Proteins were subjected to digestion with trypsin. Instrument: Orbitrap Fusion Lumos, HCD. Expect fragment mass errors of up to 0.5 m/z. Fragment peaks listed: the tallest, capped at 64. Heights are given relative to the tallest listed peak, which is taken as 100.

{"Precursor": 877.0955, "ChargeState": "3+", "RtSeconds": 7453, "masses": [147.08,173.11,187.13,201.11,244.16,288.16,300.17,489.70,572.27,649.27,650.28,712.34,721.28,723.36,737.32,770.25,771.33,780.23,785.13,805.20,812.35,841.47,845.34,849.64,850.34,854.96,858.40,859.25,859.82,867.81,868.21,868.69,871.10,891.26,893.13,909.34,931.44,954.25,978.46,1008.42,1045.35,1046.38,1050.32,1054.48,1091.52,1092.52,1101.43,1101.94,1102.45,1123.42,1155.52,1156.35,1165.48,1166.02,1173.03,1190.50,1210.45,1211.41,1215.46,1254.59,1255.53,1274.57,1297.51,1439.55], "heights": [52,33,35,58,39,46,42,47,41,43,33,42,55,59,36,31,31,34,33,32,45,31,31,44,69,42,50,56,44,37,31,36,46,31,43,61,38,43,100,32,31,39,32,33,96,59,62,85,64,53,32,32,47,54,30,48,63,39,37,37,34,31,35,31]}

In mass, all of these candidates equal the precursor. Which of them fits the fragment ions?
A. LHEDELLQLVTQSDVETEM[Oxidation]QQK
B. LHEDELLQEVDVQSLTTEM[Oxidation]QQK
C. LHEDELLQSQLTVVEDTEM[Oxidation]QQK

It's A: LHEDELLQLVTQSDVETEM[Oxidation]QQK. Compare the matched b and y ions: 14 for A, 8 for B and 9 for C.

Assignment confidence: firm
Peak identities:
y1: 147.08
y6: 780.23
y7: 909.34
y8: 1008.42
y9: 1123.42
y10: 1210.45
y12: 1439.55
y13++: 770.25
b6: 737.32
b7: 850.34
b8: 978.46
b8++: 489.70
b9: 1091.52
b10 or y20++: 1190.50
parent-H2O+++: 871.10
b9 isotope: 1092.52
y10 isotope: 1211.41